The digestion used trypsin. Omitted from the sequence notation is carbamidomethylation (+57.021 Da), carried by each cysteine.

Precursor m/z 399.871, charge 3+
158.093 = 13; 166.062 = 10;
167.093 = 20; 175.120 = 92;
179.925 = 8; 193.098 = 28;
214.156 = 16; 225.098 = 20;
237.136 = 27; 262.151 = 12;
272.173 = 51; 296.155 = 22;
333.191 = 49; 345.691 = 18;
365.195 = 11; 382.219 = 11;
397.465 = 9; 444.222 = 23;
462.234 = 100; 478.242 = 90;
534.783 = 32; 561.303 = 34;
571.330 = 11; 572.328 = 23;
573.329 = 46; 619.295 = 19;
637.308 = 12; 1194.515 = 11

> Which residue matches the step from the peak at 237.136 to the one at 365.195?
The gap is 128.059, which matches glutamine (Q), residue mass 128.059.

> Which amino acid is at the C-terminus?
That is arginine (R).

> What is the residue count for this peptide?
11 residues.

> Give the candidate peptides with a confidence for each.
#1 VHQNGTVEASR (99%)

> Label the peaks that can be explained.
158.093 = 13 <y1-17>; 166.062 = 10 <unassigned>;
167.093 = 20 <unassigned>; 175.120 = 92 <y1>;
179.925 = 8 <unassigned>; 193.098 = 28 <unassigned>;
214.156 = 16 <unassigned>; 225.098 = 20 <unassigned>;
237.136 = 27 <b2>; 262.151 = 12 <y2>;
272.173 = 51 <unassigned>; 296.155 = 22 <unassigned>;
333.191 = 49 <y3>; 345.691 = 18 <unassigned>;
365.195 = 11 <b3>; 382.219 = 11 <unassigned>;
397.465 = 9 <unassigned>; 444.222 = 23 <y4-18>;
462.234 = 100 <y4>; 478.242 = 90 <unassigned>;
534.783 = 32 <unassigned>; 561.303 = 34 <y5>;
571.330 = 11 <unassigned>; 572.328 = 23 <unassigned>;
573.329 = 46 <unassigned>; 619.295 = 19 <b6-18>;
637.308 = 12 <b6>; 1194.515 = 11 <unassigned>

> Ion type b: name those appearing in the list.
b2, b3 and b6.

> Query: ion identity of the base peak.
m/z 462.234 is due to y4, that is, the last 4 residues (EASR), charge 1+.

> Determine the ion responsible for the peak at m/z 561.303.
m/z 561.303 is y5: the last 5 residues (VEASR), charge 1+.

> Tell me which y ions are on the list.
y1, y2, y3, y4 and y5.